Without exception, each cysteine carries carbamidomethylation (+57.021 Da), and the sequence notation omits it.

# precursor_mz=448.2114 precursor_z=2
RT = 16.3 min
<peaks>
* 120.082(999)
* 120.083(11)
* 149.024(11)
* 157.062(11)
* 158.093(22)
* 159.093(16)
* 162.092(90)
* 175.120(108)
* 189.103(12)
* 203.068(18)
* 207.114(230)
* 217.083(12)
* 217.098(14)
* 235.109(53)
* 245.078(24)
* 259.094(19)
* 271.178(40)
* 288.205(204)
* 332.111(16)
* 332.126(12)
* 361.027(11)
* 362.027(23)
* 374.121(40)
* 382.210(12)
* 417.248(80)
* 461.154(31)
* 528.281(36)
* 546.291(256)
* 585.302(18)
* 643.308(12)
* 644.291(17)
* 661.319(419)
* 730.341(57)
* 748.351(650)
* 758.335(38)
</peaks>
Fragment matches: y1 (175.120), y2 (288.205), y3 (417.248), y4 (546.291), y5 (661.319), y6 (748.351), b2 (235.109), y1-NH3 (158.093), y2-NH3 (271.178), y4-H2O (528.281), y5-H2O (643.308), y5-NH3 (644.291), y6-H2O (730.341), b2-H2O (217.098), b3-H2O (332.126), a2 (207.114), int SD (203.068), int DE-CO (217.083), int DE (245.078), int EE (259.094), int SDE (332.111), int DEE (374.121), int SDEE (461.154), immonium F (120.082)
Top hit: FSDEEIR
Chance of being right: 99%
Stretches of unproven order: none

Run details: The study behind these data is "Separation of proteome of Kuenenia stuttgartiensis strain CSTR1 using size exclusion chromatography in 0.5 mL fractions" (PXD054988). Organism(s): Candidatus Kuenenia stuttgartensis. Sample details: run type: fraction series; strain: CSTR1; material: cell extract; extract: size exclusion fraction F4 (0.5 mL); fraction: F4. Enzyme: trypsin. Spectra from Orbitrap Fusion, fragmentation method HCD.